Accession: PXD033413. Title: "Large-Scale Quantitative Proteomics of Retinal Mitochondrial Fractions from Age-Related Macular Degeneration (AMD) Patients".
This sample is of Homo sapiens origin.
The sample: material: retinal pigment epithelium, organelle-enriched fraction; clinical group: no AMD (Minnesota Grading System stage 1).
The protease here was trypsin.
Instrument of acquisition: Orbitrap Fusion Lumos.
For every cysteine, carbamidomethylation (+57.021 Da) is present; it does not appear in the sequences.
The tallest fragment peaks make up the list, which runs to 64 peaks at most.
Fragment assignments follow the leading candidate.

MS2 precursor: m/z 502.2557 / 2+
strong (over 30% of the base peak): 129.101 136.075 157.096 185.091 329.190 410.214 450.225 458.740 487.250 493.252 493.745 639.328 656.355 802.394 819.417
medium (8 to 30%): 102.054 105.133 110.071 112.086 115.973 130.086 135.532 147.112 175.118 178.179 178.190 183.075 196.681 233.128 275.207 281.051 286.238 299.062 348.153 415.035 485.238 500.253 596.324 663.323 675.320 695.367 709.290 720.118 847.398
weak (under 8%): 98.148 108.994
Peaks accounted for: 175.118 (y1+) | 329.190 (y3+) | 656.355 (y7+) | 819.417 (y8+) | 410.214 (y8++) | 458.740 (y9++) | 185.091 (b2+) | 348.153 (b3+) | 675.320 (b7+) | 639.328 (y7-NH3+) | 802.394 (y8-NH3+) | 450.225 (y9-NH3++) | 157.096 (a2+) | 493.252 (precursor-H2O++) | 493.745 (precursor-NH3++) | 112.086 (R-NH3 immonium) | 136.075 (Y immonium)
What it could be:
- SPYGGGRPGR: 0.99
Mods: none
Chemical formula: C42H66N16O13
Monoisotopic mass: 1002.4995 Da
Error: -2.7 ppm
Protein's organism: Homo sapiens
Residues the ladder does not order: G4-R7, P8-G9